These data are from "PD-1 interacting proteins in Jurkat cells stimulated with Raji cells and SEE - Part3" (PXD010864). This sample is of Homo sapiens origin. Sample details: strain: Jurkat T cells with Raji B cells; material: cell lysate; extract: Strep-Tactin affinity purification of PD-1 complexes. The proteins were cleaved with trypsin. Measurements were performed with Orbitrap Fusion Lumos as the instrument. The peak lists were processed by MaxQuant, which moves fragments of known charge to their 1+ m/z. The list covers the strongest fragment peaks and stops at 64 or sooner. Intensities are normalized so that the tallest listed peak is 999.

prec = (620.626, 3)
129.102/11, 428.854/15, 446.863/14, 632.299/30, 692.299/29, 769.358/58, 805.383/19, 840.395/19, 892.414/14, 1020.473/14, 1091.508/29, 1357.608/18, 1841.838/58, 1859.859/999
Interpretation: [Carbamidomethyl]-RFDSELSQAHEEAQR 0.40; RFD[Carbamidomethyl]SELSQAHEEAQR 0.15; RFDSE[Carbamidomethyl]LSQAHEEAQR 0.10; none of these 0.35
The site of the modification is ambiguous.
Precursor neutral mass: 1858.856 Da
Peak assignments for the leading candidate:
m/z 1859.859: prec+
m/z 769.358: y6+
m/z 632.299: y5+
m/z 1091.508: b9+
m/z 692.299: b5+
m/z 805.383: b6+
m/z 840.395: y7+
m/z 1357.608: b11+
m/z 892.414: b7+
m/z 1020.473: b8+